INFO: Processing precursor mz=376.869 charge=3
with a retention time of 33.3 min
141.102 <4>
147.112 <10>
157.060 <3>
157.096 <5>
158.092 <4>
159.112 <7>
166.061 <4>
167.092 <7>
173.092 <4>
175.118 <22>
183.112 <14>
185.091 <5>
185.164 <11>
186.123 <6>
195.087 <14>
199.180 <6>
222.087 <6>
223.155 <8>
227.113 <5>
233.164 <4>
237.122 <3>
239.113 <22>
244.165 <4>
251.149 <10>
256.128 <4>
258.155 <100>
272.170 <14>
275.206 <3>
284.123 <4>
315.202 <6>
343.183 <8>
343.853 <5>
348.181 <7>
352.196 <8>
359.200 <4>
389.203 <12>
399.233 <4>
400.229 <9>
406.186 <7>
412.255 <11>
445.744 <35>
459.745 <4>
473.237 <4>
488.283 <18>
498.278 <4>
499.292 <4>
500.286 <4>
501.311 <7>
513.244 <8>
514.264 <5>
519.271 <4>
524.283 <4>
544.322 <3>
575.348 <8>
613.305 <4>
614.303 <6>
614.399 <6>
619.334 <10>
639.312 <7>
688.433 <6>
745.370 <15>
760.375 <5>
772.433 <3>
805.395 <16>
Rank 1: THLFDSRPR, 0.99
Mods: none
Chemical formula: C49H77N17O14
Theoretical neutral mass: 1127.5836 Da
Cleavages seen: 6 of 8
Organism: Homo sapiens
Measured neutral mass: 1127.585 Da
Peak assignments:
141.102 <4> ?
147.112 <10> ?
157.060 <3> ?
157.096 <5> ?
158.092 <4> y1-NH3
159.112 <7> ?
166.061 <4> ?
167.092 <7> ?
173.092 <4> ?
175.118 <22> y1
183.112 <14> ?
185.091 <5> ?
185.164 <11> ?
186.123 <6> ?
195.087 <14> ?
199.180 <6> ?
222.087 <6> ?
223.155 <8> int(HL-CO)
227.113 <5> ?
233.164 <4> ?
237.122 <3> ?
239.113 <22> b2
244.165 <4> ?
251.149 <10> int(HL)
256.128 <4> ?
258.155 <100> y4^2+
272.170 <14> y2
275.206 <3> ?
284.123 <4> ?
315.202 <6> ?
343.183 <8> y8^3+
343.853 <5> ?
348.181 <7> ?
352.196 <8> b3
359.200 <4> ?
389.203 <12> y6^2+
399.233 <4> ?
400.229 <9> ?
406.186 <7> ?
412.255 <11> ?
445.744 <35> y7^2+
459.745 <4> ?
473.237 <4> ?
488.283 <18> ?
498.278 <4> y4-NH3
499.292 <4> ?
500.286 <4> ?
501.311 <7> ?
513.244 <8> int(HLFD)
514.264 <5> ?
519.271 <4> ?
524.283 <4> ?
544.322 <3> ?
575.348 <8> ?
613.305 <4> y5-NH3
614.303 <6> ?
614.399 <6> ?
619.334 <10> ?
639.312 <7> ?
688.433 <6> ?
745.370 <15> ?
760.375 <5> y6-NH3
772.433 <3> ?
805.395 <16> ?

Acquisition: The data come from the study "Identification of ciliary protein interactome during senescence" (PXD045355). Species: Homo sapiens. Recorded for this sample: strain: RPTEC/TERT1; material: renal proximal tubular epithelial cells; genotype: APEX2 only; extract: streptavidin enrichment of biotinylated proteins. Enzyme: trypsin. The instrument used was Q Exactive.